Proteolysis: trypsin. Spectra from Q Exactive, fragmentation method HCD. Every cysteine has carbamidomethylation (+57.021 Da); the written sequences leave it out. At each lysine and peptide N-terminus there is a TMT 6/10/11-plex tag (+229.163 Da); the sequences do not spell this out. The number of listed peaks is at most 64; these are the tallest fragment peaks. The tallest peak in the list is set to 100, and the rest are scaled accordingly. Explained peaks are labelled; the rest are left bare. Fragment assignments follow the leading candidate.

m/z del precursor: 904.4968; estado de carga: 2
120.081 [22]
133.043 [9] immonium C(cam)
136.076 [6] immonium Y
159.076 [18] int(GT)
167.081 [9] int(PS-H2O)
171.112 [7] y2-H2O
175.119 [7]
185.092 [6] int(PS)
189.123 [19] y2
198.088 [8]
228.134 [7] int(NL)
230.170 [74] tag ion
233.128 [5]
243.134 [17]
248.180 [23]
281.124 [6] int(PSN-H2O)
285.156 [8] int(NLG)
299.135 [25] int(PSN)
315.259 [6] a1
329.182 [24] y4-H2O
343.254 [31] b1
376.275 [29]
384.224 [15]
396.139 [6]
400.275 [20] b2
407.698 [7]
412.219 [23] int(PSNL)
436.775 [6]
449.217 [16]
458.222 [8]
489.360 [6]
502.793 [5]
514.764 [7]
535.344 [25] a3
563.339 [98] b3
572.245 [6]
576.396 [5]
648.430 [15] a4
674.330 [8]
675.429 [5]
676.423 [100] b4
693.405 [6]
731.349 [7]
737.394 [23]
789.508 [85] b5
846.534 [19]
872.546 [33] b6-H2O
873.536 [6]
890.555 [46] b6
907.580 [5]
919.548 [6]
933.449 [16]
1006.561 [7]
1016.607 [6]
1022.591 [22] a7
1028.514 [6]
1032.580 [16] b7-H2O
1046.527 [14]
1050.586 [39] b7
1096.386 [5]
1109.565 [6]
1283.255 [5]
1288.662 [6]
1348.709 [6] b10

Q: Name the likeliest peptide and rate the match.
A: LGYILTCPSNLGTGL
Assignment confidence: confident, 99%